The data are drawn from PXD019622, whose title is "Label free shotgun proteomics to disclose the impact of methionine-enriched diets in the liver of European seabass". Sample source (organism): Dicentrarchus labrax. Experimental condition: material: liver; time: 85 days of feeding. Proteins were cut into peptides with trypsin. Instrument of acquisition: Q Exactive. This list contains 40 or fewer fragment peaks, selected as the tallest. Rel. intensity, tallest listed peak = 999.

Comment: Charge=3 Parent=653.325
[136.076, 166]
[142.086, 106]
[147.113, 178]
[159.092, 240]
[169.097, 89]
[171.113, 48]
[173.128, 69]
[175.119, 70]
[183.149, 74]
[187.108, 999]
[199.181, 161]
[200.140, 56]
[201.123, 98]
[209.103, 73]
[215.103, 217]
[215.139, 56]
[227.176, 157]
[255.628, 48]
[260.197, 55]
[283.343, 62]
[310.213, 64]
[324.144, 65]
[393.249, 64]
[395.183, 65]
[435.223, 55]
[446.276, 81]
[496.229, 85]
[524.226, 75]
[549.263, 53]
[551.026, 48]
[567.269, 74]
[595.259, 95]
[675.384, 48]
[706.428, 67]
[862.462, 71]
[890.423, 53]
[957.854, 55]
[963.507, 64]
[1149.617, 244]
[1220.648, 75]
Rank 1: DVAEWHAPSAGMFLWIK [strong]
Mods: none
Formula: C93H132N22O23S
From protein: Kynurenine/alpha-aminoadipate aminotransferase, mitochondrial (aadat, A0A8C4F2Q4)
Protein's organism: Dicentrarchus labrax
Precursor neutral mass: 1956.953 Da
Identified fragments: a2 = 187.108; y10 = 1149.617; Imm-W = 159.092; b2 = 215.103; y1 = 147.113; internal AP = 169.097; y3 = 446.276; internal AEWH = 524.226; y11 = 1220.648; internal HA = 209.103; y5 = 706.428; internal WHA = 395.183; internal WH = 324.144; y2 = 260.197; internal VA = 171.113